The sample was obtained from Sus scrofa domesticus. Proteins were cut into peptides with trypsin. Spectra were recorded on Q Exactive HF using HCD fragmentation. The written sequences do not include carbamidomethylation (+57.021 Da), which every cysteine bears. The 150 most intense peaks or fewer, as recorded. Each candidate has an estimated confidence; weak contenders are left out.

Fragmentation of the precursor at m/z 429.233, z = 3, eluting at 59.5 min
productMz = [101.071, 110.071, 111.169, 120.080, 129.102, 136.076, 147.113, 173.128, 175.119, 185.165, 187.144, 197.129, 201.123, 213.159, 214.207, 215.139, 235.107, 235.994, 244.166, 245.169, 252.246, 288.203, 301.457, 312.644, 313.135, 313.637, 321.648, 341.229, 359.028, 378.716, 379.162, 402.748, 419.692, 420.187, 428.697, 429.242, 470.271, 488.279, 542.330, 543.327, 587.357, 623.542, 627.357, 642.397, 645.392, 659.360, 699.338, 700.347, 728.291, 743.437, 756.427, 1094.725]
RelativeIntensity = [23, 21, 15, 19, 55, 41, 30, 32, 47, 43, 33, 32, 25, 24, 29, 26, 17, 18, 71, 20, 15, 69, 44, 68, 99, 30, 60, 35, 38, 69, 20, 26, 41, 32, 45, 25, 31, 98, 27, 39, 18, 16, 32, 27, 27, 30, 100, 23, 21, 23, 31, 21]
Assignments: b6 = 699.34, y4 = 488.28, y2 = 288.20, y1 = 175.12, b3 = 341.23, b4 = 470.27, b6 13C = 700.35, y5 = 587.36
Best match: RALENDVAELR (99%)
Modifications: none
Chemical formula: C53H92N18O19
Theoretical neutral mass: 1284.6786 Da
Bonds covered: 6 of 10
Observed mass: 1284.677 Da
Order taken from the database: R1-L3, N5-D6, A8-E9